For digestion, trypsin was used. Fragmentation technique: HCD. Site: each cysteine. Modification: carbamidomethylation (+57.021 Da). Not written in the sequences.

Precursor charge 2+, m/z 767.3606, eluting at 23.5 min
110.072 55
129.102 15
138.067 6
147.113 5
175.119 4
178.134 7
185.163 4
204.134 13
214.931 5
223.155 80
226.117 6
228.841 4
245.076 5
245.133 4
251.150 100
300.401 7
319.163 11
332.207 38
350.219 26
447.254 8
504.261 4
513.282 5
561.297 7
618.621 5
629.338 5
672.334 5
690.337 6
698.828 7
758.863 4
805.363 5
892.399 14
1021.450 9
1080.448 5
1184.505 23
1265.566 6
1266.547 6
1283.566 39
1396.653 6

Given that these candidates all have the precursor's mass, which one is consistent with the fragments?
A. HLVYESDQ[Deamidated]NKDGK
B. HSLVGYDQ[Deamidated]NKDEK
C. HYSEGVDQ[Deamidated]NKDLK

A. Compare the matched b and y ions: 16 for A, 3 for B and 3 for C.

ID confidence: probable, 90%
Alternatives: HLVYESDQN[Deamidated]KDGK (unlikely, 10%)
Assigned peaks (first sequence):
- 110.072: immonium H
- 129.102: y1-H2O
- 147.113: y1
- 204.134: y2
- 223.155: a2
- 245.076: DQ[Deamidated] internal
- 251.150: b2
- 319.163: y3
- 332.207: b3-H2O
- 350.219: b3
- 447.254: y4
- 513.282: b4
- 561.297: y5
- 672.334: y6-H2O
- 690.337: y6
- 698.828: y12^2
- 805.363: y7
- 892.399: y8
- 1021.450: y9
- 1184.505: y10
- 1265.566: y11-H2O
- 1266.547: y11-NH3
- 1283.566: y11
- 1396.653: y12